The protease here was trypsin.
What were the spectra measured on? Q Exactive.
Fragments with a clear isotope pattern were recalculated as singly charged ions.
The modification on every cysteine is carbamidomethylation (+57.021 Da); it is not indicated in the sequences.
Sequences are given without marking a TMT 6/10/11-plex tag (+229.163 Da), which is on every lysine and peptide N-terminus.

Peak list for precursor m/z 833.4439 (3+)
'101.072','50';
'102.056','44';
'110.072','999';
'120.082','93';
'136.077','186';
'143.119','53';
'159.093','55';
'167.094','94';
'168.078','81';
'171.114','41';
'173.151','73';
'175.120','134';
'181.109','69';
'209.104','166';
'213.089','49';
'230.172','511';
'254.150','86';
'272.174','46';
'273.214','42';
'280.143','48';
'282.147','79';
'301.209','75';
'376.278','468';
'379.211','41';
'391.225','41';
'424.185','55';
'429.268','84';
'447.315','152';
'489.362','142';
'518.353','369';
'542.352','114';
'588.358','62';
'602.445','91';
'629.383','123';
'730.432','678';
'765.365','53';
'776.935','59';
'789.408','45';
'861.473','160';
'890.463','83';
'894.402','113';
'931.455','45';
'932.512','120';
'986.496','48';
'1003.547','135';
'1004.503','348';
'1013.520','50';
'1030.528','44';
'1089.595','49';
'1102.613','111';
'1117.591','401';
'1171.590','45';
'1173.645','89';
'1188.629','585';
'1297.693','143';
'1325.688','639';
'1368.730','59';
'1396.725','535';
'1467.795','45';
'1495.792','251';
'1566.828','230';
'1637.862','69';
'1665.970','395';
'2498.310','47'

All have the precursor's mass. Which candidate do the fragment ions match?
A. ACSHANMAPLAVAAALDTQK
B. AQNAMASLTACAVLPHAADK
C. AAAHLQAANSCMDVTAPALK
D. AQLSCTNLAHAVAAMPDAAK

The answer is D. Matched b and y fragment ions: 2 for A, 6 for B, 3 for C and 23 for D.

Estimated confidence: confident, 99%
Peak annotations:
- 101.07: immonium Q
- 110.07: immonium H
- 143.12: int. AV-CO
- 171.11: int. AV
- 181.11: int. AH-CO
- 209.10: int. AH
- 213.09: int. PD
- 230.17: intact tag
- 273.21: a1
- 280.14: int. AHA
- 301.21: b1
- 376.28: y1
- 379.21: int. AHAV
- 429.27: b2
- 447.32: y2
- 518.35: y3
- 542.35: b3
- 629.38: b4
- 730.43: y5
- 789.41: b5
- 861.47: y6
- 890.46: b6
- 932.51: y7
- 986.50: b7-H2O
- 1003.55: y8
- 1004.50: b7
- 1089.60: a8
- 1102.61: y9
- 1117.59: b8
- 1173.65: y10
- 1188.63: b9
- 1297.69: a10
- 1325.69: b10
- 1368.73: a11
- 1396.73: b11
- 1467.80: a12
- 1495.79: b12
- 1566.83: b13
- 1637.86: b14